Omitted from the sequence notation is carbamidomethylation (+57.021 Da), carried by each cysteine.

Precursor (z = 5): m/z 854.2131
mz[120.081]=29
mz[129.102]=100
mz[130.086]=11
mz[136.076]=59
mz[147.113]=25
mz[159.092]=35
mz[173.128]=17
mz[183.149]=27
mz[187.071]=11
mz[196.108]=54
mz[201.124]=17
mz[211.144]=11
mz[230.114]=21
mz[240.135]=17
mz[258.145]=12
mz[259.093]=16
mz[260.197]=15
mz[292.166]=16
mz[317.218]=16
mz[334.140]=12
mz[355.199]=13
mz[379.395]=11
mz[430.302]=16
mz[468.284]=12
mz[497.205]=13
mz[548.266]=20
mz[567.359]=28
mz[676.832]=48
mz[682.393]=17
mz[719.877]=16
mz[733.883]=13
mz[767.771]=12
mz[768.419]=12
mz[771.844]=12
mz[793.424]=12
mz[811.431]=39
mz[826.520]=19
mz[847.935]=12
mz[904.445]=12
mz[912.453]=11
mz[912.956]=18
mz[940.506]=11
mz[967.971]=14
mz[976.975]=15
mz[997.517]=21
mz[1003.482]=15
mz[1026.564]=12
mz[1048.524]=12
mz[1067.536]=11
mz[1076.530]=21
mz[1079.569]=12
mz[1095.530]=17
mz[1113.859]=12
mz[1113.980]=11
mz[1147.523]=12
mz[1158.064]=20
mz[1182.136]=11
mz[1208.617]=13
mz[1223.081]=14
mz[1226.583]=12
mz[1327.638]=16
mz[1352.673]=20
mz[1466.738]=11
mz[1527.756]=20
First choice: [Acetyl]-TKPIWTRNPDDITNEEYGEFYKSLTNDWEDHLAVK, probability 0.90
Intensity explained: 63%
Cleavages seen: 14 of 34
Assignments: 120.081 is imm F, 129.102 is y1-H2O, 130.086 is y1-NH3, 136.076 is imm Y, 147.113 is y1, 159.092 is imm W, 173.128 is int SL-CO, 183.149 is int PI-CO, 187.071 is int GE, 201.124 is int SL, 211.144 is int PI, 259.093 is int EE, 292.166 is int YK, 317.218 is y3, 334.140 is int GEF, 430.302 is y4, 497.205 is int YGEF, 548.266 is y9-NH3 2+, 567.359 is y5, 682.393 is y6, 768.419 is int PIWTRN, 793.424 is y7-H2O, 811.431 is y7, 847.935 is b14 2+, 912.453 is b15 2+, 912.956 is b15 2+ M+1, 967.971 is b16-H2O 2+, 976.975 is b16 2+, 997.517 is y8, 1067.536 is y18-H2O 2+, 1076.530 is y18 2+, 1095.530 is y9-NH3, 1158.064 is y19 2+, 1226.583 is y10, 1327.638 is y11, 1527.756 is y13

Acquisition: Species sampled: Homo sapiens. Conditions of this sample: clinical group: histologically normal; time: fetal; material: ovary; extract: basic reversed-phase peptide fractionation; method: basic reversed-phase fractionation, LTQ Orbitrap Elite; fraction: 16. Digestion was done with trypsin. Note that fragmentation was by HCD.